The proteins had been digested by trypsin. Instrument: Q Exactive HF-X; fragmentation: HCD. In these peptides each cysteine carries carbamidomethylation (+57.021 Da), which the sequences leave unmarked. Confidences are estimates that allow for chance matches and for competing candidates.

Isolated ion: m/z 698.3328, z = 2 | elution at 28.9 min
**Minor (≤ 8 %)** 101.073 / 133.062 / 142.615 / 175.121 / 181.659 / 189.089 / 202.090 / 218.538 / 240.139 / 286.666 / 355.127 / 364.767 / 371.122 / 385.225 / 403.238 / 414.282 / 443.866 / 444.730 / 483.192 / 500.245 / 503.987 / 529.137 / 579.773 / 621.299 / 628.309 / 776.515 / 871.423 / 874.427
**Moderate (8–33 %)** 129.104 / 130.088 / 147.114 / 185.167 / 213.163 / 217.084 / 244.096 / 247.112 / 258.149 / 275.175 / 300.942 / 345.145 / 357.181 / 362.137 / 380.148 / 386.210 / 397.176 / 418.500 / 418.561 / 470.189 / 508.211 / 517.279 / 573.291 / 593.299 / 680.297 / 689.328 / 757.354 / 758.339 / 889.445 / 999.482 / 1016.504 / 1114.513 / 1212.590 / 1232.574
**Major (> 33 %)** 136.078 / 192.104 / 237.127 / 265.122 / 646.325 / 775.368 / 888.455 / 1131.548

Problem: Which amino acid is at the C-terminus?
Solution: K (lysine).

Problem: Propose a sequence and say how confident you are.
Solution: YTDQLEENQQK (0.99)

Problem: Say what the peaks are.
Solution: {"147.114": "y1", "275.175": "y2", "403.238": "y3", "517.279": "y4", "646.325": "y5", "775.368": "y6", "888.455": "y7", "444.730": "y7++", "1016.504": "y8", "1131.548": "y9", "1232.574": "y10", "265.122": "b2", "380.148": "b3", "508.211": "b4", "621.299": "b5", "129.104": "y1-H2O", "130.088": "y1-NH3", "258.149": "y2-NH3", "385.225": "y3-H2O", "386.210": "y3-NH3", "500.245": "y4-NH3", "628.309": "y5-H2O", "757.354": "y6-H2O", "758.339": "y6-NH3", "871.423": "y7-NH3", "999.482": "y8-NH3", "1114.513": "y9-NH3", "247.112": "b2-H2O", "362.137": "b3-H2O", "237.127": "a2", "593.299": "a5", "689.328": "p-H2O++", "189.089": "TD-CO internal", "217.084": "TD internal", "244.096": "DQ internal", "345.145": "TDQ internal", "357.181": "DQL internal", "101.073": "Imm-Q", "136.078": "Imm-Y"}